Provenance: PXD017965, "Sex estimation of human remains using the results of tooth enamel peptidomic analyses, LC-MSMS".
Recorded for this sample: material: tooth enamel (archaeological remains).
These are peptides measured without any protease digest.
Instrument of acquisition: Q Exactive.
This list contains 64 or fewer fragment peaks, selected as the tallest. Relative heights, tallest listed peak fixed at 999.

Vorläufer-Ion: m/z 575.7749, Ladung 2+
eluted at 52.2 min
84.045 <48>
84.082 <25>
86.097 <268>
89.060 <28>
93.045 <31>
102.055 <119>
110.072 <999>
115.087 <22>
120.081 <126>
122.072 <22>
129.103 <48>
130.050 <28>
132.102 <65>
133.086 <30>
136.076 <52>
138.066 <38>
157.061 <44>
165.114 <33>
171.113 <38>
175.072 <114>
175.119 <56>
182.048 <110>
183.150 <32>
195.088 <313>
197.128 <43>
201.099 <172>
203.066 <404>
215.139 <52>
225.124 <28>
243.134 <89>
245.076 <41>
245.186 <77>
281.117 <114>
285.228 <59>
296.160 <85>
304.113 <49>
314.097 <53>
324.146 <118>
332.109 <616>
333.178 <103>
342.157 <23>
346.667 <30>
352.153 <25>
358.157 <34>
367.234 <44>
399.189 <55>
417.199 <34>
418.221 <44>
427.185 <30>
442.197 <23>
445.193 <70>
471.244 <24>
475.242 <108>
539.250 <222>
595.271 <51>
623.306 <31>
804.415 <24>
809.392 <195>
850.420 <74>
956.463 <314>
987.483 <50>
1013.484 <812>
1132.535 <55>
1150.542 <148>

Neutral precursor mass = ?
It is 1149.535 Da, since (m/z − 1.00728) × 2 gives that value.

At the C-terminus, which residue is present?
That is tyrosine (Y).

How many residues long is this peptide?
Number of residues: 10.

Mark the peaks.
| m/z | ion |
|---|---|
| 442.197 | y3 |
| 539.250 | y4 |
| 809.392 | y7 |
| 956.463 | y8 |
| 1013.484 | y9 |
| 195.088 | b2 |
| 342.157 | b3 |
| 324.146 | b3-H2O |
| 595.271 | b6-NH3 |
| 346.667 | b7-NH3++ |
| 1150.542 | precursor |
| 418.221 | internal FGGR |
| 110.072 | imm. H |
| 120.081 | imm. F |
| 136.076 | imm. Y |

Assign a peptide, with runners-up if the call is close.
HGFGGRPPYY, 99%

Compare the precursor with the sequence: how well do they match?
m/z calculated: 575.7751. Resulting error: -0.3 ppm.

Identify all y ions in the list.
y3, y4, y7, y8 and y9.

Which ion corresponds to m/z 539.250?
The peak at m/z 539.250 belongs to y4, i.e. the last 4 residues (PPYY), charge 1+.

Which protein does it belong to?
Enamelin (ENAM, Q9NRM1), residues 206 to 215.